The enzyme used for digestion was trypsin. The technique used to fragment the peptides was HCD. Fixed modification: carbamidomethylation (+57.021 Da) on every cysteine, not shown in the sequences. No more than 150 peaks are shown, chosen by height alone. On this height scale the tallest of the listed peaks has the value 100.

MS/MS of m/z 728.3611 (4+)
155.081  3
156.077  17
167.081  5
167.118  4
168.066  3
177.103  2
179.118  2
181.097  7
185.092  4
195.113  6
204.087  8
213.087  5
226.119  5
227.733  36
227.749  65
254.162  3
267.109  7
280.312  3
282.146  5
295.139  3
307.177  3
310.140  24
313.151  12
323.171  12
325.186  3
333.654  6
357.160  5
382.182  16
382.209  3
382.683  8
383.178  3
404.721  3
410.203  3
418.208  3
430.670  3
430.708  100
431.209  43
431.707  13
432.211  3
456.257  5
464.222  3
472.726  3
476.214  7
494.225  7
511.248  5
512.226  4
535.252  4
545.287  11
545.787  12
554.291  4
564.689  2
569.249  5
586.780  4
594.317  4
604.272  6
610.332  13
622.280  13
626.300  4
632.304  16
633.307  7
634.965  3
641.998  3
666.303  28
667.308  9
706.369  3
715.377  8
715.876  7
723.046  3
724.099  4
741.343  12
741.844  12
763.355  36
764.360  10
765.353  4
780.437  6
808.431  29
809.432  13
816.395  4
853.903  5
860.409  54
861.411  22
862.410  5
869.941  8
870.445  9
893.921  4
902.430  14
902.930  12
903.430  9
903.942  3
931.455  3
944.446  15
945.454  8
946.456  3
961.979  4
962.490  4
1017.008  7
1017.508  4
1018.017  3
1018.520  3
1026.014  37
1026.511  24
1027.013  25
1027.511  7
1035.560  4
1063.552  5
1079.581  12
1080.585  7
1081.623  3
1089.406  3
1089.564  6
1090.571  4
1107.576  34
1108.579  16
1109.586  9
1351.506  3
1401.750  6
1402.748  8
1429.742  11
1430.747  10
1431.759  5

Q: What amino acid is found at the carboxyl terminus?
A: The residue is histidine (H).

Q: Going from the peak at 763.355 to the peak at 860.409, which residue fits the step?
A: Gap 97.054: proline (P), residue mass 97.053.

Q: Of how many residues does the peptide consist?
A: Residues: 28.

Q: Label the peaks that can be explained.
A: 430.708 is y8++, 860.409 is y8, 431.209 is y8++ isotope, 1026.014 is b20++, 763.355 is y7, 1107.576 is b11, 808.431 is b8, 666.303 is y6, 1027.013 is b20++ 2nd isotope, 1026.511 is b20++ isotope, 310.140 is int PPD, 861.411 is y8 isotope, 156.077 is y1, 1108.579 is b11 isotope, 382.182 is y7++, 632.304 is int PPQPPD, 944.446 is y18-NH3++, 902.430 is y17++, 622.280 is int PPDPSQ, 610.332 is b6, 431.707 is y8++ 2nd isotope, 809.432 is b8 isotope, 741.343 is y14++, 1079.581 is a11, 741.844 is y14++ isotope, 323.171 is int PPQ, 545.787 is b11-H2O++ isotope, 313.151 is int PSQ, 902.930 is y17++ isotope, 545.287 is b11-H2O++, 1429.742 is b14, 764.360 is y7 isotope, 1430.747 is b14 isotope, 870.445 is b17++ isotope, 1109.586 is b11 2nd isotope, 667.308 is y6 isotope, 903.430 is y17++ 2nd isotope, 382.683 is y7++ isotope, 715.377 is b14++, 869.941 is b17++, 1402.748 is a14 isotope, 715.876 is b14++ isotope, 1080.585 is a11 isotope, 633.307 is int PPQPPD isotope, 494.225 is int PPDPS, 1017.008 is b20-H2O++, 267.109 is y2-NH3, 1027.511 is b20++ 3rd isotope, 333.654 is y6++, 1401.750 is a14, 195.113 is int PP, 780.437 is a8, 1089.564 is b11-H2O, 862.410 is y8 2nd isotope, 569.249 is y5, 1431.759 is b14 2nd isotope, 213.087 is int PD, 853.903 is y16++, 456.257 is b4, 167.081 is int PS-H2O, 226.119 is int PQ, 357.160 is int PMQ, 961.979 is b19++, 535.252 is int PQPPD, 962.490 is b19++ isotope, 586.780 is y11++, 1017.508 is b20-H2O++ isotope, 1090.571 is b11-H2O isotope, 724.099 is parent-NH3++++, 167.118 is int PP-CO, 554.291 is b11++, 512.226 is y4, 893.921 is y17-NH3++, 185.092 is int PS, 706.369 is b14-H2O++, 254.162 is b2, 404.721 is b8++, 1018.017 is b20-H2O++ 2nd isotope, 1018.520 is b20-H2O++ 3rd isotope, 410.203 is int PSQP, 295.139 is int PSQ-H2O, 432.211 is y8++ 3rd isotope, 155.081 is int PG

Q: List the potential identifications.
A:
- RPTTPGPTPTTPPQPPDPSQPPPGPMQH | 99%

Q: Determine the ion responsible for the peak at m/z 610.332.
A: At m/z 610.332: b6, corresponding to the first 6 residues (RPTTPG), charge 1+.

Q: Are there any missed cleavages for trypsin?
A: None present.

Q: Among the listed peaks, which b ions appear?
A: b2, b4, b6, b8, b11, b14, b17, b19 and b20.

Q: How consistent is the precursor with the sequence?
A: Error in ppm: +0.8 (calculated m/z 728.3605).